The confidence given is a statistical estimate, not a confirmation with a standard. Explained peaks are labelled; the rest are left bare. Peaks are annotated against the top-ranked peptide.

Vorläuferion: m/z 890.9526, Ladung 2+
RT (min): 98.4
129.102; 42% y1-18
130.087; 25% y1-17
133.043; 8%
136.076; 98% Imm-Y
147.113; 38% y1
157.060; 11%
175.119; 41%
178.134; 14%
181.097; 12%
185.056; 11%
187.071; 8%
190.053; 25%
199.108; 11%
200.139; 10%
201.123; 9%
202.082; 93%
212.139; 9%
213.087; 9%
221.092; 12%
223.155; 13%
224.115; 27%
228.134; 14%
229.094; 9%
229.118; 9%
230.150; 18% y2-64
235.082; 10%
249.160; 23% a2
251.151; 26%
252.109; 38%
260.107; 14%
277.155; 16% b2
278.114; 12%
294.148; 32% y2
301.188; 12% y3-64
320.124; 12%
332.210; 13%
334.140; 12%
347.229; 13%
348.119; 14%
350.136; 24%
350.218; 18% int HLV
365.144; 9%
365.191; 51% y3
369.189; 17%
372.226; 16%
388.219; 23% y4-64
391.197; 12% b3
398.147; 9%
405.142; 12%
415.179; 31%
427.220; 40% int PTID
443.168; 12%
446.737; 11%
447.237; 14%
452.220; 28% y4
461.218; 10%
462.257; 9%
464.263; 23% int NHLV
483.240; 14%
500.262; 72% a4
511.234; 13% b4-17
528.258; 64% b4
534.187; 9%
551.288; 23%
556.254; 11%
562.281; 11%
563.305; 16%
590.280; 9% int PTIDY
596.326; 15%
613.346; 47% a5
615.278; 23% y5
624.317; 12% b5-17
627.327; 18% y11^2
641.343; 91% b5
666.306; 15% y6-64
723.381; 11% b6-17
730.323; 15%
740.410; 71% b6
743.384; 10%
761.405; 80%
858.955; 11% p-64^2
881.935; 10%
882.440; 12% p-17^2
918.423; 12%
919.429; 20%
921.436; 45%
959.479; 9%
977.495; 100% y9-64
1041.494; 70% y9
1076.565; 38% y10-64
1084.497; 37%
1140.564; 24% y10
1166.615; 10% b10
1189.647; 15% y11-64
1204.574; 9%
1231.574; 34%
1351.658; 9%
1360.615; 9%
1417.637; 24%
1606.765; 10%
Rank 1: IYNHLVPTIDYSAM(ox)K, probability 99%
Calculated monoisotopic mass: 1779.8866 Da | Error: +2.3 ppm | Bonds covered: 10 of 14 | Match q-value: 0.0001 | Observed mass: 1779.891 Da
Likely co-fragmented peptide: SNYGEFYC(cam)PTTDSLK, charge 2, m/z 891.39; its peaks: 202.082 = b2, 347.229 = y3, 365.144 = b3, 462.257 = y4, 563.305 = y5, 761.405 = y7, 921.436 = y8, 1084.497 = y9, 1231.574 = y10, 1360.615 = y11, 1417.637 = y12

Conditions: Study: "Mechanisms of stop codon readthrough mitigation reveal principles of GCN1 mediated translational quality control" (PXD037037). Species in the dataset: Caenorhabditis elegans and Homo sapiens. The digest was prepared with trypsin. Fragment spectra were generated by HCD and measured on Q Exactive HF.